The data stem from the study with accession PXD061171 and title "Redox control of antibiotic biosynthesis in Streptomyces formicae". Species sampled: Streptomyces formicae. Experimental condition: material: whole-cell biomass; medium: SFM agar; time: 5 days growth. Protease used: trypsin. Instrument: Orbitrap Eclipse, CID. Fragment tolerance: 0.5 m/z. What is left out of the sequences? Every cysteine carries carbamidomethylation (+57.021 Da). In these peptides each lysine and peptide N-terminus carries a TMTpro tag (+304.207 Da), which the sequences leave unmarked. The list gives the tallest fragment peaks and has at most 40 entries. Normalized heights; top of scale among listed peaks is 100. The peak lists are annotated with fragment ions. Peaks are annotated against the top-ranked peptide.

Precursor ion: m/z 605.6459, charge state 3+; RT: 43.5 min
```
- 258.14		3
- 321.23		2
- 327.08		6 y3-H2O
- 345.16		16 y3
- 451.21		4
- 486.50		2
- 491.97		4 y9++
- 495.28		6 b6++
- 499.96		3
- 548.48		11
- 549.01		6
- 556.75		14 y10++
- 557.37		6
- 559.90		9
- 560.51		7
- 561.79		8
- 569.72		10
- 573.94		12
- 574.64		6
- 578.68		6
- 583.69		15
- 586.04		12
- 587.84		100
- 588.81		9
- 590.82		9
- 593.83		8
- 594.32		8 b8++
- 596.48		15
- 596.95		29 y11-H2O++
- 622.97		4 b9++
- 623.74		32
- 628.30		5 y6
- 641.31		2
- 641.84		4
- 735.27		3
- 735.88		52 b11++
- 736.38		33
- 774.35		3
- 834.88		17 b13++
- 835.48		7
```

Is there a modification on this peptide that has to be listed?
Nope.

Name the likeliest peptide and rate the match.
ANDVERPTGPEPTQ (prob. 99%)